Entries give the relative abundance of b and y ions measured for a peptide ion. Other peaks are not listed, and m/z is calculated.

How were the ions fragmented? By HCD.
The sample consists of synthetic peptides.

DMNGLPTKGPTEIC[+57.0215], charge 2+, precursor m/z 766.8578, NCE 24
179.048,0.551 = y(1)
247.075,0.041 = b(2)
292.133,0.194 = y(2)
361.118,0.051 = b(3)
418.139,0.296 = b(4)
501.750,0.031 = y(9)^2+
531.223,0.224 = b(5)
621.295,0.082 = b(12)^2+
676.297,0.071 = y(6)
677.837,0.061 = b(13)^2+
804.392,0.041 = y(7)
857.419,0.020 = b(8)
914.440,0.020 = b(9)
1002.492,1.000 = y(9)
1112.541,0.020 = b(11)
1115.577,0.020 = y(10)
1172.598,0.041 = y(11)
1241.583,0.122 = b(12)
1354.667,0.122 = b(13)

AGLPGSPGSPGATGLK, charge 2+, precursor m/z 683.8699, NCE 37
147.113,0.070 = y(1)
242.150,0.030 = b(3)
260.197,0.020 = y(2)
317.218,0.070 = y(3)
365.708,0.020 = y(8)^2+
418.266,0.130 = y(4)
442.745,0.320 = y(10)^2+
486.261,0.070 = y(11)^2+
489.303,0.040 = y(5)
546.325,0.060 = y(6)
563.299,0.200 = y(13)^2+
643.377,0.750 = y(7)
730.409,0.220 = y(8)
787.431,0.260 = y(9)
884.484,1.000 = y(10)
971.516,0.140 = y(11)
1028.537,0.270 = y(12)
1125.590,0.180 = y(13)

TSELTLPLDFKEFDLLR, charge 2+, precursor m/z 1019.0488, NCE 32
175.119,0.040 = y(1)
189.087,0.030 = b(2)
318.130,0.150 = b(3)
401.287,0.160 = y(3)
431.214,0.050 = b(4)
516.314,0.030 = y(4)
532.261,0.140 = b(5)
645.345,0.030 = b(6)
663.382,0.090 = y(5)
696.880,0.260 = y(11)^2+
753.422,0.050 = y(12)^2+
792.425,0.040 = y(6)
920.520,0.030 = y(7)
1067.588,0.140 = y(8)
1182.615,0.040 = y(9)
1392.752,1.000 = y(11)
1505.836,0.100 = y(12)
1606.884,0.090 = y(13)

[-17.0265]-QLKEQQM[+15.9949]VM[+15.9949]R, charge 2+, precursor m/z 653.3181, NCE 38
175.119,0.600 = y(1)
225.123,0.100 = b(2)
322.154,0.230 = y(2)
353.218,0.190 = b(3)
369.693,0.010 = b(6)^2+
421.223,0.200 = y(3)
443.210,0.020 = b(7)^2+
482.261,1.000 = b(4)
541.260,0.040 = y(8)^2+
610.320,0.190 = b(5)
738.378,0.060 = b(6)
824.375,0.090 = y(6)
885.413,0.020 = b(7)
984.482,0.010 = b(8)

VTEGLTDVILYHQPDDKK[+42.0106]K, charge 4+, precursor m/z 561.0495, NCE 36
147.113,0.140 = y(1)
201.123,0.220 = b(2)
258.145,0.030 = y(6)^3+
317.218,0.030 = y(2)
330.166,0.020 = b(3)
387.187,0.160 = b(4)
445.313,0.210 = y(3)
500.271,0.040 = b(5)
519.272,0.390 = y(8)^2+
560.340,0.160 = y(4)
600.804,0.250 = y(9)^2+
601.319,0.160 = b(6)
657.346,0.330 = y(10)^2+
675.367,0.030 = y(5)
713.888,0.300 = y(11)^2+
716.346,0.150 = b(7)
763.422,0.090 = y(12)^2+
772.420,1.000 = y(6)
820.936,0.130 = y(13)^2+
871.460,0.140 = y(14)^2+
900.479,0.130 = y(7)
956.512,0.090 = y(16)^2+
1037.537,0.240 = y(8)
1200.601,0.160 = y(9)
1313.685,0.090 = y(10)
1426.769,0.040 = y(11)

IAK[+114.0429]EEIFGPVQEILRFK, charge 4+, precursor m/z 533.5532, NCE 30
147.113,0.030 = y(1)
185.128,0.070 = b(2)
226.155,0.010 = y(5)^3+
294.181,0.040 = y(2)
338.729,0.010 = y(5)^2+
343.179,0.040 = b(5)^2+
377.229,0.180 = y(9)^3+
396.236,0.040 = y(10)^3+
399.721,0.020 = b(6)^2+
427.266,0.040 = b(3)
445.259,0.080 = y(11)^3+
450.282,0.060 = y(3)
467.279,0.060 = y(7)^2+
516.814,0.070 = y(8)^2+
556.309,0.040 = b(4)
563.366,0.090 = y(4)
565.340,0.520 = y(9)^2+
593.851,0.940 = y(10)^2+
649.695,0.080 = y(15)^3+
667.385,1.000 = y(11)^2+
673.374,0.090 = y(16)^3+
676.450,0.070 = y(5)
685.352,0.290 = b(5)
723.927,0.080 = y(12)^2+
788.448,0.050 = y(13)^2+
798.436,0.160 = b(6)
805.493,0.120 = y(6)
852.970,0.050 = y(14)^2+
933.552,0.140 = y(7)
945.504,0.010 = b(7)
1002.525,0.010 = b(8)
1032.620,0.030 = y(8)
1129.673,0.010 = y(9)

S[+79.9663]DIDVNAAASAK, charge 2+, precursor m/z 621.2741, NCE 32
147.113,0.080 = y(1)
218.150,0.060 = y(2)
283.033,0.050 = b(2)
305.182,0.190 = y(3)
376.219,0.160 = y(4)
396.117,0.100 = b(3)
447.256,0.160 = y(5)
480.261,0.020 = y(10)^2+
511.144,0.030 = b(4)
518.293,0.200 = y(6)
632.336,0.650 = y(7)
731.405,0.410 = y(8)
846.432,1.000 = y(9)
959.516,0.080 = y(10)
1074.543,0.030 = y(11)

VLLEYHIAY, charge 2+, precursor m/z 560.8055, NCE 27
182.081,0.140 = y(1)
213.160,0.740 = b(2)
253.118,0.060 = y(2)
326.244,0.060 = b(3)
378.208,0.010 = b(6)^2+
434.750,0.020 = b(7)^2+
454.729,0.110 = y(7)^2+
455.286,0.020 = b(4)
470.269,0.020 = b(8)^2+
503.261,0.120 = y(4)
511.271,0.040 = y(8)^2+
666.325,0.200 = y(5)
755.409,0.070 = b(6)
795.367,0.300 = y(6)
868.493,0.050 = b(7)
908.451,1.000 = y(7)
939.530,0.070 = b(8)
1021.535,0.190 = y(8)

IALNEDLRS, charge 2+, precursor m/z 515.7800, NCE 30
106.050,0.100 = y(1)
185.128,0.950 = b(2)
262.151,0.080 = y(2)
298.213,0.110 = b(3)
367.177,0.030 = y(6)^2+
375.235,0.430 = y(3)
412.255,0.030 = b(4)
423.719,0.170 = y(7)^2+
459.238,0.030 = y(8)^2+
490.262,0.210 = y(4)
619.305,0.340 = y(5)
656.325,0.020 = b(6)
733.348,0.950 = y(6)
846.432,1.000 = y(7)
917.469,0.630 = y(8)

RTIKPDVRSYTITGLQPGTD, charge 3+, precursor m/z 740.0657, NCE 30
134.045,0.010 = y(1)
235.092,0.100 = y(2)
292.114,0.030 = y(3)
389.167,0.670 = y(4)
659.367,0.020 = b(11)^2+
711.415,0.140 = b(6)
715.909,0.030 = b(12)^2+
766.433,0.030 = b(13)^2+
794.944,0.130 = b(14)^2+
851.486,0.210 = b(15)^2+
915.515,1.000 = b(16)^2+
992.552,0.030 = b(18)^2+